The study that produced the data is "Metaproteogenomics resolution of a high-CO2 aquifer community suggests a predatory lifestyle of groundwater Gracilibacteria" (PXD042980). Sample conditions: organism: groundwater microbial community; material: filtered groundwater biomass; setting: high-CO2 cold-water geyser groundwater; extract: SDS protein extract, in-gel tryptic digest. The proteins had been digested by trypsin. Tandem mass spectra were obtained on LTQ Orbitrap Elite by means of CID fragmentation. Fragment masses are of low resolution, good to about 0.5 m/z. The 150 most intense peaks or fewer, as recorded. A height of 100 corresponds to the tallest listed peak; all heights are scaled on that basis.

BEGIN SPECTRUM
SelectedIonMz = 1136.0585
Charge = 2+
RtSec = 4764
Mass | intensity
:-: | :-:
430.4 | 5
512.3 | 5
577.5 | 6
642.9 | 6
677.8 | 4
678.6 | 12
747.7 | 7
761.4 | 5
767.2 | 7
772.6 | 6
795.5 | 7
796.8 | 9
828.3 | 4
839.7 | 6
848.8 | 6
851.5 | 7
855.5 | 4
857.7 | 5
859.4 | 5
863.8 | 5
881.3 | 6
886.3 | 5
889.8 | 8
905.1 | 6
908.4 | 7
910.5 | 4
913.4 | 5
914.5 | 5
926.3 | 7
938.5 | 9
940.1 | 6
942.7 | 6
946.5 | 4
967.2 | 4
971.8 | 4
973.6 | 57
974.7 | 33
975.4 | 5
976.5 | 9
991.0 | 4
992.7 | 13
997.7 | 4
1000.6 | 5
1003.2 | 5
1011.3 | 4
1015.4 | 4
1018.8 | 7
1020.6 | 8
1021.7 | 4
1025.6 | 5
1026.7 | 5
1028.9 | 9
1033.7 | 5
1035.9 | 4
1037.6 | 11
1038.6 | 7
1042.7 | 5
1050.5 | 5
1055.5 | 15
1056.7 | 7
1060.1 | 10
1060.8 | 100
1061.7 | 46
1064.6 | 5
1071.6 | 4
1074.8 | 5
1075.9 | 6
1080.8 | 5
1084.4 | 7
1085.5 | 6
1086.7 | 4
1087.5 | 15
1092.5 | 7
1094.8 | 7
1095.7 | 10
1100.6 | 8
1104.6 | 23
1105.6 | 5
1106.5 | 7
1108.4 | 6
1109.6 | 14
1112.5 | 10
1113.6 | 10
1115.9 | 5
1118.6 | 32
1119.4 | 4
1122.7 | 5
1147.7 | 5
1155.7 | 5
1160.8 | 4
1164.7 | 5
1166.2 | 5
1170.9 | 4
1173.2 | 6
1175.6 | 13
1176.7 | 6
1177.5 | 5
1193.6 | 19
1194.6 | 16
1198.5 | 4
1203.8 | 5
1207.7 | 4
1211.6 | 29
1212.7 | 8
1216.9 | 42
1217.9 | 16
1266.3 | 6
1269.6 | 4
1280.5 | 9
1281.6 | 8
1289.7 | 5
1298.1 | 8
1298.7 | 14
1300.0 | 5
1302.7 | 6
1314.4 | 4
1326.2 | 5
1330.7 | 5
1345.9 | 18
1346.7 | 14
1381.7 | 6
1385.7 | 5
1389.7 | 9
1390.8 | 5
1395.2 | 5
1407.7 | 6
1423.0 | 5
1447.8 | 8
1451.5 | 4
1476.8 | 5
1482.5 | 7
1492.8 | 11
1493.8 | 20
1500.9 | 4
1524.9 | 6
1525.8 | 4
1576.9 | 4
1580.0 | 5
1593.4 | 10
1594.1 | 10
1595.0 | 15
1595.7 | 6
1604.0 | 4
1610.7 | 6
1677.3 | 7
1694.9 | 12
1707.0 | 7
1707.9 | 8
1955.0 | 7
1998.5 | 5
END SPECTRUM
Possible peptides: {"SSNEFLTM[Oxidation]EGVSPEAVFLLGK": "99%"}
PTMs: oxidation on M8 | Explained intensity: 42% | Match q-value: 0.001 | Precursor neutral mass: 2270.102 Da | Residues whose order the peaks leave open: S1-F5, P13-E14, A15-V16, L19-K21
Explained peaks: y4 (430.4); y5 (577.5); b6 (678.6); y7 (747.7); b7-18 (761.4); b8-18 (908.4); y9 (973.6); y9 M+1 (974.7); b9-18 (1037.6); y10-18 (1042.7); b9 (1055.5); b9 M+1 (1056.7); y10 (1060.8); y10 M+1 (1061.7); b10 (1112.5); b11-18 (1193.6); b11-18 M+1 (1194.6); b11 (1211.6); b11 M+1 (1212.7); y12 (1216.9); y12 M+1 (1217.9); b12 (1298.7); y13 (1345.9); y13 M+1 (1346.7); y14 (1492.8); b14 (1524.9); b14 M+1 (1525.8); y15 (1594.1); b16 (1694.9); y16 (1707.0); y16 M+1 (1707.9); b18 (1955.0)